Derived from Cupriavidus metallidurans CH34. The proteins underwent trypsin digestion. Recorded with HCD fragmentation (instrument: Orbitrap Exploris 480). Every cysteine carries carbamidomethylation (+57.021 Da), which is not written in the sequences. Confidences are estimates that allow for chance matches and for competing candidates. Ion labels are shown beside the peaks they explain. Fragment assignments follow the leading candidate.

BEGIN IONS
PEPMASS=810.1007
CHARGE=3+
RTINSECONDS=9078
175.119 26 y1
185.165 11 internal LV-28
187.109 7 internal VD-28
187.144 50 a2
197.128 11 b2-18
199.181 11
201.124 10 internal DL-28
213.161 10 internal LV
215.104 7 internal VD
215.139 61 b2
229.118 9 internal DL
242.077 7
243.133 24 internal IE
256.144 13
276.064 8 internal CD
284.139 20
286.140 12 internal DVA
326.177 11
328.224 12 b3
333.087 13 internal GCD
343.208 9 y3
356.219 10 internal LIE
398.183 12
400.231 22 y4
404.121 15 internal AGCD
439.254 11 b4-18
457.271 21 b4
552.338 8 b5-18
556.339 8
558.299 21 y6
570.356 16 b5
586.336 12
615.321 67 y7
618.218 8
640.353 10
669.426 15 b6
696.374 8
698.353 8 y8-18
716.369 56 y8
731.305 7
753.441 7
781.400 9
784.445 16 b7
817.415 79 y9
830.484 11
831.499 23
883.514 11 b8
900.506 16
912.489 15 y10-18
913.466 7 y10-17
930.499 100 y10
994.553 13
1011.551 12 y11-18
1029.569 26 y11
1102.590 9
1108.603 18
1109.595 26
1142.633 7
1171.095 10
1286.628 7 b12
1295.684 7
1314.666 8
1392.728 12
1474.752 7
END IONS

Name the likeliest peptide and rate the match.
TLIELVDVAGCDLVLTTGGTGPAR (prob. 90%)

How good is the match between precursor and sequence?
By calculation the m/z is 810.0966, which means an error of +5.1 ppm.